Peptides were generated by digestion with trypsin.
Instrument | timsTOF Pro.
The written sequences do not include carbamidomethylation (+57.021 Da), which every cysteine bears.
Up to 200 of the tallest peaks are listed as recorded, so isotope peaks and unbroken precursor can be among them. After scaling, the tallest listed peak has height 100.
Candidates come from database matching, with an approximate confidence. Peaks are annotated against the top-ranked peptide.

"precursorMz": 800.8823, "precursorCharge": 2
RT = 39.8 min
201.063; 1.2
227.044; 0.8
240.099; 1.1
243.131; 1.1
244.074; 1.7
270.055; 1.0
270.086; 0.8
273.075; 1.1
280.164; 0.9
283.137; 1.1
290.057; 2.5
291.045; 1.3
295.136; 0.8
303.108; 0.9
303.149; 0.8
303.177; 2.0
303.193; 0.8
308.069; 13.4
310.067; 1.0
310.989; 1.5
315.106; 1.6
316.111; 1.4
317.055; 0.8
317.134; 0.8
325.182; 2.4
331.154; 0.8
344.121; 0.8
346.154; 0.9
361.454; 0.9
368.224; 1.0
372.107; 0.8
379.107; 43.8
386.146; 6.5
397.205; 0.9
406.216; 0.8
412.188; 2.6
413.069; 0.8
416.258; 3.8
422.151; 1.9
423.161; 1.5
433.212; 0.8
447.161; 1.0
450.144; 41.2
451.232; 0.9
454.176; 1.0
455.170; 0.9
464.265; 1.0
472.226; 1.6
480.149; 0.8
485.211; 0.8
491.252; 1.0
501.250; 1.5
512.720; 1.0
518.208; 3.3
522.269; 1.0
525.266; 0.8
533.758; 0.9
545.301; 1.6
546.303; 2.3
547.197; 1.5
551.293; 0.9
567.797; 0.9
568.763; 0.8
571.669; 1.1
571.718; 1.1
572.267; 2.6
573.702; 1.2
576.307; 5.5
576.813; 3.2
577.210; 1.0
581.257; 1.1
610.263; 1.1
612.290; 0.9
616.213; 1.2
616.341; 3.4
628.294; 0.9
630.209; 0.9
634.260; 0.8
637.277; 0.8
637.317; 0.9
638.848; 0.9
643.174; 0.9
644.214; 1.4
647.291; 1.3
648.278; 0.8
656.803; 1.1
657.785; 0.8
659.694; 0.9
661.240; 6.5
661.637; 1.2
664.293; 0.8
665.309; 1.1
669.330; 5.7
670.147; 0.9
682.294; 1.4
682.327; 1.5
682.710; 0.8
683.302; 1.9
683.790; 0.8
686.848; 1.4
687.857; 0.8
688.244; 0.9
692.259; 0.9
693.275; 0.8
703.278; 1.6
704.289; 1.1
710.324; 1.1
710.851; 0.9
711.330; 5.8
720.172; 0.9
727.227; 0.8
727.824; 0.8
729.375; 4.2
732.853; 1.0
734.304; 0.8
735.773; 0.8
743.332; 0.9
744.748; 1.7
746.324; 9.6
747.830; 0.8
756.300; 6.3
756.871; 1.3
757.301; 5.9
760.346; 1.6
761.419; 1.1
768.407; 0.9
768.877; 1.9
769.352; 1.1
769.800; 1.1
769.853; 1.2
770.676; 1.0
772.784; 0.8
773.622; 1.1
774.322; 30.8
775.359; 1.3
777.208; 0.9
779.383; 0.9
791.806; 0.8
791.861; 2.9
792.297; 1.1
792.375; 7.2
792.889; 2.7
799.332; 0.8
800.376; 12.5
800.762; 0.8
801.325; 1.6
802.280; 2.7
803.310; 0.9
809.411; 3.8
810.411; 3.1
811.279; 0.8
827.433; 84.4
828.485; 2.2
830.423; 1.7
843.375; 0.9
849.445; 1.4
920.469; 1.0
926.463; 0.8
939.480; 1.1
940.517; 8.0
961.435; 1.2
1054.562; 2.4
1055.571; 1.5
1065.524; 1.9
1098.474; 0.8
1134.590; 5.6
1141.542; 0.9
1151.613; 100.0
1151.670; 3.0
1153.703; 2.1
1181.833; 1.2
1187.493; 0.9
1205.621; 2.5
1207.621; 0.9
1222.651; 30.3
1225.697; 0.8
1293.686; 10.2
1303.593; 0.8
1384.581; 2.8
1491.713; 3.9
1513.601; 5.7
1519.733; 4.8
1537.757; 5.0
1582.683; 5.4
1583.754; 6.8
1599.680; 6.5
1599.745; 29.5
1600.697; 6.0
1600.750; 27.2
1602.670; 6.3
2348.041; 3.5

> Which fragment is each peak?
y2 +QR at 303.177 | y3 +I at 416.258 | y4 +E at 545.301 | y5 +A at 616.341 | y7 +PN at 827.433 | y8 +I at 940.517 | y9 +N at 1054.562 | y10 +P at 1151.613 | y10^2+ at 576.307 | y11 +A at 1222.651 | y12 +A at 1293.686 | b2 +M[+15.9949]C at 308.069 | b3 +A at 379.107 | b4 +A at 450.144 | b5 +P at 547.197 | b6 +N at 661.240 | b7 +I at 774.322 | y10-NH3 at 1134.590 | y10-NH3^2+ at 567.797 | y11-NH3 at 1205.621 | b2-CH4SO at 244.074 | b2-H2O at 290.057 | b4-CH4SO at 386.146 | b6-NH3 at 644.214 | b7-CH4SO at 710.324 | a4 at 422.151 | a7 at 746.324 | precursor-CH4SO^2+ at 768.877 | precursor-NH3^2+ at 792.375 | precursor at 1600.750 | int(EI) at 243.131 | int(APN) at 283.137 | int(PNAEI) at 525.266 | y10^2+ isotope at 576.813 | y9 isotope at 1055.571

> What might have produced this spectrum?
{"M[+15.9949]CAAPNIPNAEIQR": "99%"}

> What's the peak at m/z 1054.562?
m/z 1054.562 corresponds to y9, i.e. the last 9 residues (NIPNAEIQR), charge 1+.